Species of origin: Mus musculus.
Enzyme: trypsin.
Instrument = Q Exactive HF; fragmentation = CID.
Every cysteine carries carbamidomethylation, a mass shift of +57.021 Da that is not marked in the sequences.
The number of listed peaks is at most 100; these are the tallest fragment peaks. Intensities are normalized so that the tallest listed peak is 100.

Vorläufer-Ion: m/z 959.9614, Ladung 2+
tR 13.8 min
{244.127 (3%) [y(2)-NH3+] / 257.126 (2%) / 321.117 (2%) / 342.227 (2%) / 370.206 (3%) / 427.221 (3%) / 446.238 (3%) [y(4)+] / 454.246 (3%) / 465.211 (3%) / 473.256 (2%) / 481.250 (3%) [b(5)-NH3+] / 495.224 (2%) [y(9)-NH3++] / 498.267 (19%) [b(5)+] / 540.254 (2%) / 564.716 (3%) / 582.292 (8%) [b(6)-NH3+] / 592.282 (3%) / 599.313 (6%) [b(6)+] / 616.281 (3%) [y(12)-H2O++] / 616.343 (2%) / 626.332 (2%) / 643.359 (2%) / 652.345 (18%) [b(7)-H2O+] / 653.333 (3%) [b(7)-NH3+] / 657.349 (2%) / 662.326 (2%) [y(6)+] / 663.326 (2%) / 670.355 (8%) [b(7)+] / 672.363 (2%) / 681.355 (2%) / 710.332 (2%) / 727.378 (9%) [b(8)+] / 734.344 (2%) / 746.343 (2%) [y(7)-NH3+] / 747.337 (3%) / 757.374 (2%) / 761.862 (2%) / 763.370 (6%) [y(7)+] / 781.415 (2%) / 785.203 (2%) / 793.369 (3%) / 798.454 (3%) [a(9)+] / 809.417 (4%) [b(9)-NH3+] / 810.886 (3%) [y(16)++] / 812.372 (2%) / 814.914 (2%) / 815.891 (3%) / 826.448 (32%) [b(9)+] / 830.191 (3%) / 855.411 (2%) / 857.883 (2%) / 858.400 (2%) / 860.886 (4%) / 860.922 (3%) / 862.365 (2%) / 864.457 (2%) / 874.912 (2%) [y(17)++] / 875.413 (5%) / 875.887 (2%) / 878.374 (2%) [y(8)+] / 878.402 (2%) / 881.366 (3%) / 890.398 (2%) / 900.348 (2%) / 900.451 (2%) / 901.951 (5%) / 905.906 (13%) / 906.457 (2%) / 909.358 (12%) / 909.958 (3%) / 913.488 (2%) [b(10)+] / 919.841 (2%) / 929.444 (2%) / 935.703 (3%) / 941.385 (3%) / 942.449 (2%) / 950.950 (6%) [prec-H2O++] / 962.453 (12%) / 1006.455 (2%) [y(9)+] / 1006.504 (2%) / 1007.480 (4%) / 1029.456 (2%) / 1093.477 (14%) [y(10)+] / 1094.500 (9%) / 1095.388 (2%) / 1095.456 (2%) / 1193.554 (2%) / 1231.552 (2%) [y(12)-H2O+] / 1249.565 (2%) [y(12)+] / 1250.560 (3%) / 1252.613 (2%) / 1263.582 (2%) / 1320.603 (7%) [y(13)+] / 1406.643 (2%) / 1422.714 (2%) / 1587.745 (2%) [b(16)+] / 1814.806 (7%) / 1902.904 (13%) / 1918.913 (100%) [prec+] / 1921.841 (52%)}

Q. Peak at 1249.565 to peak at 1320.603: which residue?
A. They sit 71.038 apart, and that matches alanine (A) (residue mass 71.037).

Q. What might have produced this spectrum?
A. GIQQATAGVSQDTSENANK (secure)